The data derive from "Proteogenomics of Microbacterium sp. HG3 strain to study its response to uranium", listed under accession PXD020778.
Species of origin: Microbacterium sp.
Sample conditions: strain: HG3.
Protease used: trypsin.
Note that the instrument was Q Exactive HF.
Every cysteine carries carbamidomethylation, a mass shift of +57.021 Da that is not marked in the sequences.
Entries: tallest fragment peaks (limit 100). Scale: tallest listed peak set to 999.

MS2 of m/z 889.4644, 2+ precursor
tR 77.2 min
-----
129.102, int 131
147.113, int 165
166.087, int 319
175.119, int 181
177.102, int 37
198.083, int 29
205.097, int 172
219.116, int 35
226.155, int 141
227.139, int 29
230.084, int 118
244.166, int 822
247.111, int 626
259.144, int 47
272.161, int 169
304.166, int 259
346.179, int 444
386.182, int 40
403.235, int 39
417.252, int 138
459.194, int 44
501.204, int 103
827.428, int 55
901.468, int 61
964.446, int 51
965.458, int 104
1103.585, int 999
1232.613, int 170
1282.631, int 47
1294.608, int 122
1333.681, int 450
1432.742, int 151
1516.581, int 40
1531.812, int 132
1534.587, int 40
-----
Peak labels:
- y1, 175.119
- a2, 219.116
- b2, 247.111
- b3, 346.179
- y11, 1103.585
- y13, 1333.681
- y14, 1432.742
- y15, 1531.812
Best match: VM(+15.99)VVTEPGLFSVAAADR
Match probability: 90%
Molecular formula: C78H128N20O25S
Error: +3.5 ppm
Matched intensity: 46%
Bond coverage: 5 of 16
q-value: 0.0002
Measured neutral mass: 1776.914 Da